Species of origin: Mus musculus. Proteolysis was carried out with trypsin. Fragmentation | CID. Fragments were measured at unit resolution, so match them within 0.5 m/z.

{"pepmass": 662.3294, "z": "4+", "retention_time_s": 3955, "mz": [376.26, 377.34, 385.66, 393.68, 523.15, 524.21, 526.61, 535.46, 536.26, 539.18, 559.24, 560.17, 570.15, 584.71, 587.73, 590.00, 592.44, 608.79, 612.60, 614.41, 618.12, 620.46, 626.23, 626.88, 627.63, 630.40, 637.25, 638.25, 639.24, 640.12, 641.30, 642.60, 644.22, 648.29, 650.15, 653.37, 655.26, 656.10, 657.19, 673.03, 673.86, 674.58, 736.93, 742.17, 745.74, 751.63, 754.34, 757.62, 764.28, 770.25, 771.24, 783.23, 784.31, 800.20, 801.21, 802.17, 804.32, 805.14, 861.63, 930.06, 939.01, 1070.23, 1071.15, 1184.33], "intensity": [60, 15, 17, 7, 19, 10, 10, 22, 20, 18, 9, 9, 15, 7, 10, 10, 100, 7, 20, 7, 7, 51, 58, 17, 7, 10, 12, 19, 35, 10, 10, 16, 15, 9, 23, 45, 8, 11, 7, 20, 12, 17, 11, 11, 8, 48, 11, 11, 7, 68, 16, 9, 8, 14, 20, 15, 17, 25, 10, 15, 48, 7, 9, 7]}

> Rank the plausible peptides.
[TMT6plex]-QPAIMPGQSYGLEDGSC[Carbamidomethyl]SYK[TMT6plex] [99%]

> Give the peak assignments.
376.26 -> y1 | 377.34 -> y1 isotope | 393.68 -> y4 2+ | 523.15 -> y7 2+ | 539.18 -> y2 | 587.73 -> y8 2+ | 626.23 -> y3 | 639.24 -> b4 | 640.12 -> b4 isotope | 644.22 -> y9 2+ | 673.03 -> y10 2+ | 736.93 -> b12 2+ | 754.34 -> y11 2+ | 770.25 -> b5 | 771.24 -> b5 isotope | 801.21 -> b13 2+ | 939.01 -> y15 2+

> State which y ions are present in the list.
y1, y2, y3, y4, y7, y8, y9, y10, y11 and y15.

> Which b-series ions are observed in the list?
b4, b5, b12 and b13.